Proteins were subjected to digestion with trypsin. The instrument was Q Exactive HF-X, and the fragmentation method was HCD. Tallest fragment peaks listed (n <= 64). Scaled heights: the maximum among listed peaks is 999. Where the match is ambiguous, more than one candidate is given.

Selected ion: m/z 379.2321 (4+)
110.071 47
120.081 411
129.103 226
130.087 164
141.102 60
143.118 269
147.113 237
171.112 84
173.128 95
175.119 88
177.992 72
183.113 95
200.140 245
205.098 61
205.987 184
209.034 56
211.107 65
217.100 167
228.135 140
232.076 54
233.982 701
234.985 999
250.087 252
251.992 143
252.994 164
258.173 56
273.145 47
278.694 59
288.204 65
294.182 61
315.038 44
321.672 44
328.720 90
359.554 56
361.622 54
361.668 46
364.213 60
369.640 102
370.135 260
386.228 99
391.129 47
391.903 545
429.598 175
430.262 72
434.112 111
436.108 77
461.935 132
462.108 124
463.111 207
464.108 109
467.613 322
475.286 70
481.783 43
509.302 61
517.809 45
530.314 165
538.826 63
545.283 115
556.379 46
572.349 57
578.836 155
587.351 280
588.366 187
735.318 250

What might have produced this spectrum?
* INIPPQRGPRPIR, 98%

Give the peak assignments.
175.119 → y1
200.140 → a2
211.107 → b2-NH3
228.135 → b2
288.204 → y2
294.182 → y10(4+)
359.554 → y9(3+)
391.903 → y10(3+)
429.598 → y11(3+)
467.613 → y12(3+)
481.783 → y8-NH3(2+)
530.314 → y9-NH3(2+)
538.826 → y9(2+)
578.836 → y10-NH3(2+)
587.351 → y10(2+)